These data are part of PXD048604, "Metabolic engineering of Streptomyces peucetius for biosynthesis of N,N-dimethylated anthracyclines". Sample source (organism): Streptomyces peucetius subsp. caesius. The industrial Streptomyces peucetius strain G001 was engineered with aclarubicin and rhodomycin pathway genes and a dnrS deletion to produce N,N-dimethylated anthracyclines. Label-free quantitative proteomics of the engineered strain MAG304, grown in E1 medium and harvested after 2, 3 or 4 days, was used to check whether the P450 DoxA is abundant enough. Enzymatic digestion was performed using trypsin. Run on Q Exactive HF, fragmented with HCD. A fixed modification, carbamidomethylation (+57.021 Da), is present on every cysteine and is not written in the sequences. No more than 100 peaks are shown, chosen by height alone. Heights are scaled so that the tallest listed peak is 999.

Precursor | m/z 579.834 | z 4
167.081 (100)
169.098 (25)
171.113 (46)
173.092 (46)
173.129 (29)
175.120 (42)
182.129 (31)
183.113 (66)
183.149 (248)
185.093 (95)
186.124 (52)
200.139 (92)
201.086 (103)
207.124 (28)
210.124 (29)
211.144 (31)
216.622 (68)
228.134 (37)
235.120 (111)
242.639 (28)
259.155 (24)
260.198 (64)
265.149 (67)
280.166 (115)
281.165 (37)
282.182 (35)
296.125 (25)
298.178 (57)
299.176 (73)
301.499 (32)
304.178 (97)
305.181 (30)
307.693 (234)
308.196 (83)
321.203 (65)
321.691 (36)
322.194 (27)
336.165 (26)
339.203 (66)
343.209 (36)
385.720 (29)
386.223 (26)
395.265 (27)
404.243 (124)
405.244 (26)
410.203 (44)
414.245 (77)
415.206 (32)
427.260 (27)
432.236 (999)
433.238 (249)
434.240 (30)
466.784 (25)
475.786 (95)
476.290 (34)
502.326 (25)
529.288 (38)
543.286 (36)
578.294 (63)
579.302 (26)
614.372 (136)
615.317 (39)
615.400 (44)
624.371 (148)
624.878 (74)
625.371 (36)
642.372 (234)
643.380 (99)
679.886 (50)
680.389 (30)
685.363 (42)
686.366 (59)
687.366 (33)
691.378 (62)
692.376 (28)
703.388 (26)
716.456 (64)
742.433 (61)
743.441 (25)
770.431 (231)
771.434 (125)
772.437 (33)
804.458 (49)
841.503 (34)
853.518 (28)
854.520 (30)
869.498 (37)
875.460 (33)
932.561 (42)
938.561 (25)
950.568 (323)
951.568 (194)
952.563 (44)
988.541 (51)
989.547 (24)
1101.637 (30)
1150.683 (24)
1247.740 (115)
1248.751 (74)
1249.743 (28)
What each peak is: 260.20 -> y(2)+ +LK, 502.33 -> y(4)+ +EI, 716.46 -> y(6)+ +TI, 853.52 -> y(7)+ +H, 427.26 -> y(7)++, 950.57 -> y(8)+ +P, 475.79 -> y(8)++, 1150.68 -> y(10)+ +SL, 1247.74 -> y(11)+ +P, 624.37 -> y(11)++, 304.18 -> b(2)+ +RF, 432.24 -> b(3)+ +Q, 216.62 -> b(3)++, 529.29 -> b(4)+ +P, 265.15 -> b(4)++, 642.37 -> b(5)+ +I, 321.69 -> b(5)++, 770.43 -> b(6)+ +Q, 385.72 -> b(6)++, 869.50 -> b(7)+ +V, 932.56 -> y(8)-H2O+, 466.78 -> y(8)-H2O++, 679.89 -> y(12)-H2O++, 415.21 -> b(3)-NH3+, 404.24 -> a(3)+, 742.43 -> a(6)+, 841.50 -> a(7)+, 167.08 -> internal-PS-H2O, 171.11 -> internal-VA, 173.09 -> internal-AE-CO, 183.15 -> internal-PI-CO, 185.09 -> internal-PS, 200.14 -> internal-QV-CO, 201.09 -> internal-AE, 207.12 -> internal-PH-CO, 211.14 -> internal-PI, 228.13 -> internal-QV, 235.12 -> internal-PH, 280.17 -> internal-PSL-H2O, 298.18 -> internal-PSL, 336.17 -> internal-PHT, 339.20 -> internal-QPI, 578.29 -> internal-PHTIE, 691.38 -> internal-PHTIEI, 305.18 -> b(2)+ 13C, 322.19 -> b(5)++ 13C, 386.22 -> b(6)++ 13C, 405.24 -> a(3)+ 13C, 433.24 -> b(3)+ 13C, 434.24 -> b(3)+ 13C2, 476.29 -> y(8)++ 13C, 579.30 -> internal-PHTIE 13C, 624.88 -> y(11)++ 13C, 643.38 -> b(5)+ 13C, 680.39 -> y(12)-H2O++ 13C, 692.38 -> internal-PHTIEI 13C, 743.44 -> a(6)+ 13C, 771.43 -> b(6)+ 13C, 772.44 -> b(6)+ 13C2, 854.52 -> y(7)+ 13C, 951.57 -> y(8)+ 13C, 1248.75 -> y(11)+ 13C
Best hit: RFQPIQVAEPSLPHTIEILK
Assignment confidence: 0.99
Alternative assignments: -
Modified residues: none; Elemental formula: C107H174N28O29; Matched intensity: 75%; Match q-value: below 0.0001; From protein: ATP-dependent Clp protease ATP-binding subunit (OGH68_20580, A0ABY6ICN5); Organism: Streptomyces peucetius; Stretches of unproven order: R1-F2, A8-E9, S11-L12, T15-I16, E17-I18, L19-K20